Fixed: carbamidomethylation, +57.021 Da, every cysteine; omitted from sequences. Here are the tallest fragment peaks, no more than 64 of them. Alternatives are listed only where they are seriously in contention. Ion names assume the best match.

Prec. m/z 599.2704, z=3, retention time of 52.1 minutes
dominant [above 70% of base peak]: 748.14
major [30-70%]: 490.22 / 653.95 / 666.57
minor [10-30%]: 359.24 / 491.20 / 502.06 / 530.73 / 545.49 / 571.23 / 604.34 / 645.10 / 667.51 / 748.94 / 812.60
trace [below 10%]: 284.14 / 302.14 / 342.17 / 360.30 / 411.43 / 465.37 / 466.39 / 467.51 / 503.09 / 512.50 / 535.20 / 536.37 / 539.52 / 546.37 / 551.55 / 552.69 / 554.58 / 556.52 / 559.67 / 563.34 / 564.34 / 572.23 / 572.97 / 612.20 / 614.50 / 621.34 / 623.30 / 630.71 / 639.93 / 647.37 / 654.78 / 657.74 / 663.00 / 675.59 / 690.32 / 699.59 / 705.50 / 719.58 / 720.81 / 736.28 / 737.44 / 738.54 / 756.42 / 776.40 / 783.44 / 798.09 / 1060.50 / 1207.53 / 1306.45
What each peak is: 359.24 [y3 +PSR] | 490.22 [y4 +M] | 736.28 [y6 +FV] | 502.06 [y8(2+) +HE] | 545.49 [y9(2+) +S] | 666.57 [y11(2+) +EL] | 748.14 [y12(2+) +Y] | 812.60 [y13(2+) +E] | 302.14 [b3 +N(deam)GE] | 1060.50 [b9] | 530.73 [b9(2+)] | 1207.53 [b10 +F] | 604.34 [b10(2+)] | 1306.45 [b11 +V] | 653.95 [b11(2+)] | 719.58 [b12(2+) +M] | 342.17 [y3-NH3] | 571.23 [y5-H2O] | 284.14 [b3-H2O] | 690.32 [b6-NH3] | 360.30 [y3 iso1] | 491.20 [y4 iso1] | 737.44 [y6 iso1]
Proposed peptides:
* N(deam)GEYELSHEFVMPSR	0.95
Modifications: deamidation on N1
Formula: C78H114N20O27S
Precursor error: +0.6 ppm
Explained intensity: 62%
Backbone bonds with an ion: 9 of 14
Stretches of unproven order: N1-G2, E5-L6, H8-E9, P13-R15

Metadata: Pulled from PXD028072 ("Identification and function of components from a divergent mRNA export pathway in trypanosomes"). Biological source: Trypanosoma cruzi Dm28c. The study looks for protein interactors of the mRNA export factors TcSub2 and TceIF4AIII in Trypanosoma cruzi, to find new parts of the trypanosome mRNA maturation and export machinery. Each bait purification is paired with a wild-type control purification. The sample: strain: Dm28c; genotype: wild type. Enzyme used for proteolysis: trypsin. Measured on LTQ Orbitrap XL ETD. Expect fragment mass errors of up to 0.5 m/z.